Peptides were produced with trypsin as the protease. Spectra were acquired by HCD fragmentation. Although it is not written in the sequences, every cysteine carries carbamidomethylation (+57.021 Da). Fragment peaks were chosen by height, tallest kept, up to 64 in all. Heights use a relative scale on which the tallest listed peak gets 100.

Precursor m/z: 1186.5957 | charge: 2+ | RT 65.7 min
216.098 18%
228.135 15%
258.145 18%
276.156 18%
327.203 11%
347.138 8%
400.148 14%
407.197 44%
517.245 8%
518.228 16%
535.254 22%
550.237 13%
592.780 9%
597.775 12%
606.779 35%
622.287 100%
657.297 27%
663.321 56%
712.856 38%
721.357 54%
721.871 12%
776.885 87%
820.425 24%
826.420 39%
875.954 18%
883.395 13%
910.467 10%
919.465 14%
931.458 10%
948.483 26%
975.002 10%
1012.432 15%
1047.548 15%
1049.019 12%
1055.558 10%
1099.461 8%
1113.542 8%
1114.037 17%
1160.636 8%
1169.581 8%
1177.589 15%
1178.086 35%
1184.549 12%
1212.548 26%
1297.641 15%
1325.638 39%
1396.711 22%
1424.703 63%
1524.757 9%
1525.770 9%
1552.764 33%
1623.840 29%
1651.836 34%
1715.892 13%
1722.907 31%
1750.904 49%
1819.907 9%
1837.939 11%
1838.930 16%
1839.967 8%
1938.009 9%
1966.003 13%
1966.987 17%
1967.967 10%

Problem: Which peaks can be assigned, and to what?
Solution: 216.10: SQ internal, 228.14: VQ internal, 258.15: y2-18, 276.16: y2, 327.20: VQV internal, 347.14: SQM internal, 400.15: b3, 407.20: y3, 517.25: y4-18, 518.23: y4-17, 535.25: y4, 597.78: b10-18(2+), 606.78: b10(2+), 622.29: y5, 657.30: b5, 663.32: b11(2+), 712.86: b12(2+), 721.36: y6, 776.89: b13(2+), 820.43: y7, 826.42: b14(2+), 875.95: b15(2+), 883.40: b7, 910.47: b16-18(2+), 919.47: b16(2+), 931.46: y8-17, 948.48: y8, 1012.43: b8, 1047.55: y9, 1049.02: b18(2+), 1055.56: y18(2+), 1099.46: b9, 1113.54: b19(2+), 1114.04: b19(2+) iso1, 1160.64: y10, 1177.59: precursor-18(2+), 1178.09: precursor-17(2+), 1184.55: a10, 1212.55: b10, 1297.64: a11, 1325.64: b11, 1396.71: a12, 1424.70: b12, 1552.76: b13, 1623.84: a14, 1651.84: b14, 1715.89: y15, 1722.91: a15, 1750.90: b15, 1819.91: b16-18, 1837.94: b16, 1838.93: b16 iso1, 1966.00: b17

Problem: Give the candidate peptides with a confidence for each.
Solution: MMHTRPEESLLVQVVSQMEK
Estimated confidence: 0.99

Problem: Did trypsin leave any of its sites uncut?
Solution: No.

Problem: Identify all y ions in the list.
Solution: y2, y3, y4, y5, y6, y7, y8, y9, y10, y15 and y18.

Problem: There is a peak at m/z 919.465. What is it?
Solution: Peak at m/z 919.465, assigned b16(2+): the first 16 residues (MMHTRPEESLLVQVVS), charge 2+.

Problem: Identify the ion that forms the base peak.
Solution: The peak at m/z 622.287 comes from y5, that is, the last 5 residues (SQMEK), charge 1+.